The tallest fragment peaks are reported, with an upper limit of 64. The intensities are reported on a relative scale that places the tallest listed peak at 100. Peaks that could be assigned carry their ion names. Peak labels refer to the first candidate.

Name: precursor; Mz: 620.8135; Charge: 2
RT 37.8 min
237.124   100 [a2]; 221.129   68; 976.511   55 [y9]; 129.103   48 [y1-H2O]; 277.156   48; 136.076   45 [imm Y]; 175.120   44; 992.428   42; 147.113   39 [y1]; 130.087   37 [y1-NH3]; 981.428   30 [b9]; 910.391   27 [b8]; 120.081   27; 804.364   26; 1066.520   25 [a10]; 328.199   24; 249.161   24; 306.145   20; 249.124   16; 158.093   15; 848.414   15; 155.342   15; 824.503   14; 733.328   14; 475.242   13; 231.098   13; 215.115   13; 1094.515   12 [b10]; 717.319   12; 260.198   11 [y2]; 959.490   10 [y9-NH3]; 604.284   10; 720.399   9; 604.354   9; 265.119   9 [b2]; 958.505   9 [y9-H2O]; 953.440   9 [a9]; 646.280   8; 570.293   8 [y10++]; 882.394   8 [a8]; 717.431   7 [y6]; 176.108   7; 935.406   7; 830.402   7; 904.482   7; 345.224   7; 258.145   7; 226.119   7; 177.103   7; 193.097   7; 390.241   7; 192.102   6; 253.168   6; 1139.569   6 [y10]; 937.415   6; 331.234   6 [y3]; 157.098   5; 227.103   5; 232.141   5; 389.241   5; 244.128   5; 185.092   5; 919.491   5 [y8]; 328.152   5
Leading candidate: TYGSDRTEALK (prob. 99%)
Precursor mass error: +2.3 ppm
Measured neutral mass: 1239.612 Da
Stretches of unproven order: S4-D5, R6-E8

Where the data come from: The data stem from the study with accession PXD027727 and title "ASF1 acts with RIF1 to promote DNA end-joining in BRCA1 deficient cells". This one is from Homo sapiens. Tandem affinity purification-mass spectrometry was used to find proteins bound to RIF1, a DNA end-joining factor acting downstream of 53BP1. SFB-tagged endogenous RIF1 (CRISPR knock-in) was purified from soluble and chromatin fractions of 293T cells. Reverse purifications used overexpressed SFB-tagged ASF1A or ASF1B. Sample conditions: strain: HEK293T; material: cells; genotype: SFB tag knock-in at endogenous RIF1 N-terminus; treatment: bait: SFB-RIF1; extract: soluble fraction, tandem affinity purification. Digestion of the proteins employed trypsin. Precursors were fragmented using HCD; instrument: Q Exactive HF.